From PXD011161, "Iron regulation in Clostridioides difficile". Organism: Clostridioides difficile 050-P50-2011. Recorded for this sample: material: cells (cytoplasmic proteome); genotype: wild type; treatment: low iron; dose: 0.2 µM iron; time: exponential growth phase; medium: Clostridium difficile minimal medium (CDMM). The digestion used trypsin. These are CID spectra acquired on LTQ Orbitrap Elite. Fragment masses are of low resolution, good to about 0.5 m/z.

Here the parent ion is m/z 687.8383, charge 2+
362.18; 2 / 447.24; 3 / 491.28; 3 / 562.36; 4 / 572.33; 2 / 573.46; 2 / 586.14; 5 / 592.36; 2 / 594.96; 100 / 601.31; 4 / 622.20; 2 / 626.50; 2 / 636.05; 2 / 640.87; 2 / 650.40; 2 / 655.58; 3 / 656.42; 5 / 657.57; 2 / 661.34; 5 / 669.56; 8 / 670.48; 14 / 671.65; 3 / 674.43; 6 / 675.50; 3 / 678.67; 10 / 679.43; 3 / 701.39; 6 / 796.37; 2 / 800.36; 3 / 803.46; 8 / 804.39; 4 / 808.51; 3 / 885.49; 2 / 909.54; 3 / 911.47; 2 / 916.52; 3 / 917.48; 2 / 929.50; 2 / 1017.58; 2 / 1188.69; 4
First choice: IDETLENLNGEK
Reliability: very high, 99%
Elemental formula: C57H95N15O24
Calculated monoisotopic mass: 1373.6674 Da
Explained intensity: 24%
Bond coverage: 5 of 11
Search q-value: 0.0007
Source protein: Global transcriptional regulator CodY (codY, A0A031WD25)
Position in protein: 85-96
Measured neutral mass: 1373.662 Da
Fragment assignments:
362.18; 2 none / 447.24; 3 y4 / 491.28; 3 none / 562.36; 4 none / 572.33; 2 b5 / 573.46; 2 none / 586.14; 5 none / 592.36; 2 none / 594.96; 100 none / 601.31; 4 none / 622.20; 2 none / 626.50; 2 none / 636.05; 2 none / 640.87; 2 none / 650.40; 2 none / 655.58; 3 none / 656.42; 5 y6-H2O / 657.57; 2 y6-H2O isotope / 661.34; 5 none / 669.56; 8 none / 670.48; 14 none / 671.65; 3 none / 674.43; 6 y6 / 675.50; 3 y6 isotope / 678.67; 10 precursor-H2O++ / 679.43; 3 none / 701.39; 6 b6 / 796.37; 2 none / 800.36; 3 none / 803.46; 8 y7 / 804.39; 4 y7 isotope / 808.51; 3 none / 885.49; 2 none / 909.54; 3 none / 911.47; 2 b8-NH3 / 916.52; 3 y8 / 917.48; 2 y8 isotope / 929.50; 2 none / 1017.58; 2 y9 / 1188.69; 4 none